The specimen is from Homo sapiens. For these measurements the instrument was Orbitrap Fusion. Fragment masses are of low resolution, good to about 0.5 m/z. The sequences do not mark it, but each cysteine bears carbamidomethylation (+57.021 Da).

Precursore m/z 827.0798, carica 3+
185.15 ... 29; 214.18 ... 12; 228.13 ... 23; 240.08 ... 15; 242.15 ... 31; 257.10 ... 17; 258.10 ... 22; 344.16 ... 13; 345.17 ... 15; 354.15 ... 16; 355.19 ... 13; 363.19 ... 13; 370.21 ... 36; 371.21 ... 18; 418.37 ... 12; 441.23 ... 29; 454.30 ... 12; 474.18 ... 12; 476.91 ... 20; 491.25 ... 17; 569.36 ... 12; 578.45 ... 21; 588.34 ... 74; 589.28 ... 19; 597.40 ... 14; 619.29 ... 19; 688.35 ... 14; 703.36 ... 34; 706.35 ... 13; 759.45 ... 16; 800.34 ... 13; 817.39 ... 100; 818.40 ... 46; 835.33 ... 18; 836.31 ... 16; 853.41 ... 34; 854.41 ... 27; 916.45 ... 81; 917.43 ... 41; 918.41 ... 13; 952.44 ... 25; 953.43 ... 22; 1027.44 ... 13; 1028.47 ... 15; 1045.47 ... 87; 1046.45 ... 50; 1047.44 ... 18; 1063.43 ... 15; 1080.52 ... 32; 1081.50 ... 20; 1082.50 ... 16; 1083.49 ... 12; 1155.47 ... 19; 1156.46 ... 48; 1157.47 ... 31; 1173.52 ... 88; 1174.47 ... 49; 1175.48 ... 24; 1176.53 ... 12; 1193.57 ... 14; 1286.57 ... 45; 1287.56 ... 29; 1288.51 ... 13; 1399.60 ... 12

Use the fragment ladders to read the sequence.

For precursor m/z 827.0798 and charge 3+: neutral mass 2478.218 Da.

From a start of water plus a proton (19.018), the y ions read from the C-terminal end:
y ion 185.15: +166.13 = an unread stretch
y ion 370.21: +185.06 = tentatively A + N, or G + K/Q, order unknown
y ion 441.23: +71.02 = A
y ion 588.34: +147.11 = F
y ion 703.36: +115.02 = D
y ion 817.39: +114.03 = N
y ion 916.45: +99.06 = V
y ion 1045.47: +129.02 = E
y ion 1173.52: +128.05 = K/Q
y ion 1286.57: +113.05 = L/I
y ion 1399.60: +113.03 = L/I
Subtract the last y ion from the whole peptide (MH+): 1079.62 = an unread stretch

b series, N-terminal end first, starting from the mass of a proton (1.007):
b ion 363.19: +362.18 = an unread stretch
b ion 491.25: +128.06 = K/Q
b ion 619.29: +128.04 = K/Q
b ion 706.35: +87.06 = S
b ion 853.41: +147.06 = F
b ion 952.44: +99.03 = V
b ion 1080.52: +128.08 = K/Q
b ion 1193.57: +113.05 = L/I

Reading, N- to C-terminus: <gap 362.18>(K/Q)(K/Q)SFV(K/Q)LL(K/Q)EVNDFA<gap 185.06><gap 166.13> (unresolved stretches are given as masses). I and L are not distinguished.

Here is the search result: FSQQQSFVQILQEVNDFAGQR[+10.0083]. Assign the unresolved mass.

362.18 = FSQ (calculated 362.159)
185.06 = GQ (calculated 185.080)
166.13 = R[+10.0083] (calculated 166.109)
Its calculated mass is 2478.217 Da, and the precursor gives 2478.218.

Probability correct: 0.99
Fragment matches: 185.15 y1, 370.21 y3, 441.23 y4, 588.34 y5, 703.36 y6, 817.39 y7, 916.45 y8, 1045.47 y9, 1173.52 y10, 1286.57 y11, 1399.60 y12, 363.19 b3, 491.25 b4, 619.29 b5, 706.35 b6, 853.41 b7, 952.44 b8, 476.91 b8(2+), 1080.52 b9, 1193.57 b10, 597.40 b10(2+), 800.34 y7-17, 1027.44 y9-18, 1028.47 y9-17, 578.45 y10-18(2+), 345.17 b3-18, 474.18 b4-17, 688.35 b6-18, 835.33 b7-18, 1063.43 b9-17, 589.28 y5 iso1, 818.40 y7 iso1, 917.43 y8 iso1, 1046.45 y9 iso1, 1081.50 b9 iso1, 1174.47 y10 iso1, 1287.56 y11 iso1